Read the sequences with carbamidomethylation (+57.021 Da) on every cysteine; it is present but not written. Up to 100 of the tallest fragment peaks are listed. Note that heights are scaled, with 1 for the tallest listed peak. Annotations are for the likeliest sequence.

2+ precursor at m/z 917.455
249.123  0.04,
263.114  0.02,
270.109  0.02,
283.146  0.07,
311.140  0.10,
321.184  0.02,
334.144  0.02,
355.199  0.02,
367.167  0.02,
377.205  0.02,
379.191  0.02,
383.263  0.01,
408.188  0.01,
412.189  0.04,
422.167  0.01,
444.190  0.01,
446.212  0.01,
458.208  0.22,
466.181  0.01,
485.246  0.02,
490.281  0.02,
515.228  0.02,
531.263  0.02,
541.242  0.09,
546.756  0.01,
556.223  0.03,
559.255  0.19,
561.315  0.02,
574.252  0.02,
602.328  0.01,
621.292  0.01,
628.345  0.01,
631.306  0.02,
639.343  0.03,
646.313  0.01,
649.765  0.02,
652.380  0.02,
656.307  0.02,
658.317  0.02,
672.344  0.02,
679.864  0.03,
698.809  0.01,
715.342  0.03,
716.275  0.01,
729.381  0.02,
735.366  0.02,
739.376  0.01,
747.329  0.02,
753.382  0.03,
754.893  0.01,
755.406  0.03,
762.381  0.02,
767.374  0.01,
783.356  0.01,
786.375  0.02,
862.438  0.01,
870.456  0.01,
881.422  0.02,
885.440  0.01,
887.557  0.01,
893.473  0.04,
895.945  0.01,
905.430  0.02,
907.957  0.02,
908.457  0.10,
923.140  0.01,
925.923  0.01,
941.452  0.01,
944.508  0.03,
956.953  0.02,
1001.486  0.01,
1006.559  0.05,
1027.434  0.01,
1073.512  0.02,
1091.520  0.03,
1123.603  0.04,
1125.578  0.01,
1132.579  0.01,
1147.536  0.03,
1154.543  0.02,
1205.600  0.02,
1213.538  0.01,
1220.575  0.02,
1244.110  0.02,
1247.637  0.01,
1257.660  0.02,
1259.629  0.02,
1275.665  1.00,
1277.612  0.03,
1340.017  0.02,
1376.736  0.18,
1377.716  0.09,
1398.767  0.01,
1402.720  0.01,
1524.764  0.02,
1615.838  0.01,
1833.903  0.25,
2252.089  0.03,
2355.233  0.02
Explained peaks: 249.123 = int(FT); 270.109 = int(PGD); 283.146 = a2; 311.140 = b2; 377.205 = y3; 412.189 = int(YFT); 458.208 = b3; 490.281 = y4; 531.263 = a4; 541.242 = b4-H2O; 559.255 = b4; 561.315 = y5; 656.307 = b5; 672.344 = y6-NH3; 679.864 = y13-H2O++; 753.382 = y14-H2O++; 762.381 = y14++; 893.473 = y8; 908.457 = p-H2O++; 941.452 = b8; 1006.559 = y9; 1257.660 = y12-H2O; 1275.665 = y12; 1833.903 = p
Candidates:
1. FYFTPGDLGFQAIETK	near certain
Mods: none; Formula: C88H124N18O25; Intensity explained: 61%; Bonds covered: 9 of 15

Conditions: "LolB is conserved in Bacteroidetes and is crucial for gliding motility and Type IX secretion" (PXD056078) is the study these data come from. Source organism: Flavobacterium johnsoniae. Proteolysis: trypsin. Instrument of acquisition: timsTOF Pro.